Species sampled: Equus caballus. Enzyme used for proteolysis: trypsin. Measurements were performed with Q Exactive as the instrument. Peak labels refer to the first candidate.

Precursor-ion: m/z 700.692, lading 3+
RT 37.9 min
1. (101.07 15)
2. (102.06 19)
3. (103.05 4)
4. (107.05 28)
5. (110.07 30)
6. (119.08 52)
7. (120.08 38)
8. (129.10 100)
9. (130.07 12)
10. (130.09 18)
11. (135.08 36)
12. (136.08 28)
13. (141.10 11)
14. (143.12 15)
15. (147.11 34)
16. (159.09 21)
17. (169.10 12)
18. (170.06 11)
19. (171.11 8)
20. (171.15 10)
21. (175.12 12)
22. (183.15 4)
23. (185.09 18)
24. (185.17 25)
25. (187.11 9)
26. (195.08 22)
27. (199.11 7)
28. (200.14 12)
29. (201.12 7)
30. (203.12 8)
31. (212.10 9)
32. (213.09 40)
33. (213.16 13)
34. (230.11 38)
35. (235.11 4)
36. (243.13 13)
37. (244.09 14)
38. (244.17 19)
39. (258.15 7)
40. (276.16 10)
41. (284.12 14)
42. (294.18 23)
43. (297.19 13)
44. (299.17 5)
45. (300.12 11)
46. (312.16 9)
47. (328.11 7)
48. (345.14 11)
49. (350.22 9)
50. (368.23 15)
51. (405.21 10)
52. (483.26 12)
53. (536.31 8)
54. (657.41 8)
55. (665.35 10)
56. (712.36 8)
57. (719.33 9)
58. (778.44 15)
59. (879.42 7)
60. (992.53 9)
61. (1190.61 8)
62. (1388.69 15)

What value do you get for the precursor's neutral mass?
2099.054 Da, i.e. (m/z − 1.00728) × 3.

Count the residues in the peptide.
Its length is 19 residues.

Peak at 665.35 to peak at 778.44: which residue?
A gap of 113.09 fits leucine or isoleucine (L/I), residue mass 113.08.

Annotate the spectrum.
ion	m/z
y1	147.11
y2	294.18
y4	536.31
y5	665.35
y6	778.44
y8	992.53
y12	1388.69
b2	230.11
b3	345.14
b7	712.36
b8++	405.21
y1-H2O	129.10
y1-NH3	130.09
b2-H2O	212.10
b2-NH3	213.09
b3-NH3	328.11
DPA internal	284.12
PAK internal	297.19
PDS internal	300.12
PDV internal	312.16
PAKA internal	368.23
immonium Q	101.07
immonium E	102.06
immonium F	120.08

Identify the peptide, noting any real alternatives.
TQDPAKAPDSPDVLEIEFK
Confidence: 99%
Other possibilities: none found

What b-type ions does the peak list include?
b2, b3, b7 and b8.

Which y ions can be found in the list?
y1, y2, y4, y5, y6, y8 and y12.

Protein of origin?
Argininosuccinate synthase (ASS1, A0A3Q2HRU5), residues 288 to 306.